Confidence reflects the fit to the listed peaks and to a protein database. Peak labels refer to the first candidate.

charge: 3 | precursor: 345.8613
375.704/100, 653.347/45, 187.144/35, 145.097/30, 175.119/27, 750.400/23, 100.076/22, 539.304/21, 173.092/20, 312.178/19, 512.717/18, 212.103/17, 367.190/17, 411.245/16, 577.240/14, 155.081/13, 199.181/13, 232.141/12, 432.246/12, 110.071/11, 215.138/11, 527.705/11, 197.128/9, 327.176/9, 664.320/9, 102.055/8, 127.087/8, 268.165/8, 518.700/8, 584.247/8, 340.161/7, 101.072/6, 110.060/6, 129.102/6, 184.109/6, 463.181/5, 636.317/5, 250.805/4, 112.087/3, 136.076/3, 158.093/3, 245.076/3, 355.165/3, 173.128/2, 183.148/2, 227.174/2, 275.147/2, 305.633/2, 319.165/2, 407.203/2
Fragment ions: imm(Q) = 101.072 | imm(H) = 110.071 | imm(R-17) = 112.087 | a2 = 145.097 | b2-18 = 155.081 | y1-17 = 158.093 | b2 = 173.092 | y1 = 175.119 | internal PN-28 = 184.109 | internal TL-28 = 187.144 | internal TL-18 = 197.128 | internal PN = 212.103 | internal TL = 215.138 | y6^3 = 250.805 | b3-18 = 268.165 | y2 = 312.178 | y5^2 = 327.176 | internal PNQ = 340.161 | y6-17^2 = 367.190 | y6^2 = 375.704 | y3 = 411.245 | y7^2 = 432.246 | y4 = 539.304 | y5-17 = 636.317 | y5 = 653.347 | y6 = 750.400
Top candidate: ATLPNQVHR (confidence 99%)
Calculated mass: 1034.5621 Da
Matched intensity: 74%
Backbone bonds with an ion: 7 of 8
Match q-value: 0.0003
Neutral mass: 1034.562 Da
Specificity: one end was not made by the enzyme
Order not fixed by the main ion series: A1-T2

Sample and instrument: The biological source of the sample is Mus musculus. Protein digestion was performed with trypsin. Instrument: Q Exactive.